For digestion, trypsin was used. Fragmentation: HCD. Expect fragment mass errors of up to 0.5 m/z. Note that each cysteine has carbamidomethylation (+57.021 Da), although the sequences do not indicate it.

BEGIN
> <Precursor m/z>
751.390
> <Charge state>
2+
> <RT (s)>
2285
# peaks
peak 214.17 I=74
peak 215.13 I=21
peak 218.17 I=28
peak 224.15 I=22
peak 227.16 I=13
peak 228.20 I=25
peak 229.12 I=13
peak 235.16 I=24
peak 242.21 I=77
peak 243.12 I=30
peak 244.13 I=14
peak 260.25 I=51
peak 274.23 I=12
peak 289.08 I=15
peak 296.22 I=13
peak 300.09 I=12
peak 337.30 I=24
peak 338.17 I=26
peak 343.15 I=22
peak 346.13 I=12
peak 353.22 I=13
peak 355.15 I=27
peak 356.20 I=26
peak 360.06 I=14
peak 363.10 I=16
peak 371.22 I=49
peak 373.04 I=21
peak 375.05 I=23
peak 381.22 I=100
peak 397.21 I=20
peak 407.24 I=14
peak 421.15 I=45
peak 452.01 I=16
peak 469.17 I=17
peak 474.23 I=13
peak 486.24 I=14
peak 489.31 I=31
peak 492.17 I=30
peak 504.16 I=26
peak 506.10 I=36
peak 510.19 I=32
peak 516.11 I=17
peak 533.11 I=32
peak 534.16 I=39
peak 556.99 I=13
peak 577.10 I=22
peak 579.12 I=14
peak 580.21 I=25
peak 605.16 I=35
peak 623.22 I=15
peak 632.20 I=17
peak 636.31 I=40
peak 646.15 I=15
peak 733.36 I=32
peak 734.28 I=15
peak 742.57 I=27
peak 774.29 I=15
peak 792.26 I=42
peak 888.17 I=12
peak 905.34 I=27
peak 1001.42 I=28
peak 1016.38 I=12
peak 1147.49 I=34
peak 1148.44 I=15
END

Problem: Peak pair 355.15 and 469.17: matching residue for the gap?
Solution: The peaks are 114.02 apart, matching asparagine (N) with residue mass 114.04.

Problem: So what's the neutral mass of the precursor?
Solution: The calculation (m/z − 1.00728) × 2 returns 1500.765 Da.

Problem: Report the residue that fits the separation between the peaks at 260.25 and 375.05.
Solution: Gap: 114.80 | Match: aspartate (D) | Residue mass: 115.03

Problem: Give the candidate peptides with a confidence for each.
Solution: QLLNQLCQEDIK - 99%

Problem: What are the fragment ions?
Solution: [(242.21, "b2"), (214.17, "a2"), (260.25, "y2"), (792.26, "y6"), (1147.49, "y9"), (742.57, "parent-H2O^2"), (355.15, "b3"), (905.34, "y7"), (338.17, "b3-NH3"), (504.16, "y4"), (580.21, "b5-NH3"), (375.05, "y3"), (224.15, "b2-H2O"), (469.17, "b4"), (632.20, "y5"), (774.29, "y6-H2O"), (1148.44, "y9 M+1"), (1016.38, "y8-NH3")]

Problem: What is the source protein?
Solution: Probable nitronate monooxygenase (yrpB, O05413), residues 335 to 346.

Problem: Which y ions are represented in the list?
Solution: y2, y3, y4, y5, y6, y7 and y9.

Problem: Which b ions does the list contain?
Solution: b2, b3 and b4.